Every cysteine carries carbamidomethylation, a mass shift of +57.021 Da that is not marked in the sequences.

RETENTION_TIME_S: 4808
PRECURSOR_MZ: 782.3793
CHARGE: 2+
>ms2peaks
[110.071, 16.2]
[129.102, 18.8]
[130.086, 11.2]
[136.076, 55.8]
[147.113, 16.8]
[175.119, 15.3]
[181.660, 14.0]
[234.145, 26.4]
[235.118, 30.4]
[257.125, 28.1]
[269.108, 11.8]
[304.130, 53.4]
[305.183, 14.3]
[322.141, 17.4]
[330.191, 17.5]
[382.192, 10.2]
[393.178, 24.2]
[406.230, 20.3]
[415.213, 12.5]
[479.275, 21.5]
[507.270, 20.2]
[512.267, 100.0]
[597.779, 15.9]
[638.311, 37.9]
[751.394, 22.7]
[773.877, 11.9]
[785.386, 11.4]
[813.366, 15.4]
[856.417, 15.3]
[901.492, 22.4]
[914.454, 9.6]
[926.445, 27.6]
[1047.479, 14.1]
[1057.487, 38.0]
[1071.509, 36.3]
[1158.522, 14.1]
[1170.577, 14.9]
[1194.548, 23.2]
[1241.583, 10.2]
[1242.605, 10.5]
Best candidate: AGQLHMIYEDTASK (near certain, 99%)
Calculated mass: 1562.7399 Da; Mass error: +2.7 ppm; Matched intensity: 54%; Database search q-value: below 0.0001; Protein match: ESAT-6-like protein EsxC (esxC, P9WNI1); Residues: 23-36; Taxon: Mycobacterium tuberculosis; Precursor neutral mass: 1562.744 Da
Explained peaks: 110.071 is Imm-H, 129.102 is y1-H2O, 130.086 is y1-NH3, 136.076 is Imm-Y, 147.113 is y1, 234.145 is y2, 257.125 is b3, 269.108 is internal-HM, 305.183 is y3, 382.192 is internal-LHM, 406.230 is y4, 479.275 is a5, 507.270 is b5, 597.779 is y10^2, 638.311 is b6, 751.394 is b7, 773.877 is p-NH3^2, 813.366 is y7, 914.454 is b8, 926.445 is y8, 1057.487 is y9, 1158.522 is b10, 1194.548 is y10
Probably co-isolated: GTYAVSQACIPHMK/2 at m/z 781.88, with 322.141 is b3, 393.178 is b4, 415.213 is y3, 512.267 is y4, 785.386 is y6, 856.417 is y7, 1071.509 is y9, 1170.577 is y10

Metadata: Sample from Mycobacterium tuberculosis H37Rv. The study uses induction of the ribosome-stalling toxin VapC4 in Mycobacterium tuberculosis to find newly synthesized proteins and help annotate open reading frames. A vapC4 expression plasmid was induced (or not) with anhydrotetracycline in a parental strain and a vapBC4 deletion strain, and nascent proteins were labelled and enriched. Protease: trypsin. Measured on Orbitrap Eclipse.